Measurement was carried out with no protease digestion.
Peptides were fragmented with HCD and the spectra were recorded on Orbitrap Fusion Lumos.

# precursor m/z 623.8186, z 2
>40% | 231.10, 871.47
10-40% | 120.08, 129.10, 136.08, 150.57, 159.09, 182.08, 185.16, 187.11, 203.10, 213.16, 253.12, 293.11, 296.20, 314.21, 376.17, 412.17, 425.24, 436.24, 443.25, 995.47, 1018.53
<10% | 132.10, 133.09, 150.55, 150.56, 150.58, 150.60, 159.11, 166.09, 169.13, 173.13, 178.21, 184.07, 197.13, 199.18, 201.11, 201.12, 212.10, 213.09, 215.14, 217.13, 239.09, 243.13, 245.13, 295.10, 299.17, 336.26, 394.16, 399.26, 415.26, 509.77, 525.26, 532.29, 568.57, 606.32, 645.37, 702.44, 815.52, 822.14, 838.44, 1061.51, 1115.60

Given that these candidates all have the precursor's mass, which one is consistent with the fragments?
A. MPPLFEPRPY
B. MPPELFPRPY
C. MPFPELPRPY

C
Counting the matched b and y ions gives 5 for A, 5 for B and 9 for C.

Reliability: confident
Annotation:
182.08 → y1
532.29 → y4
645.37 → y5
871.47 → y7
436.24 → y7^2+
1018.53 → y8
509.77 → y8^2+
1115.60 → y9
376.17 → b3
201.11 → a2
120.08 → imm. F
136.08 → imm. Y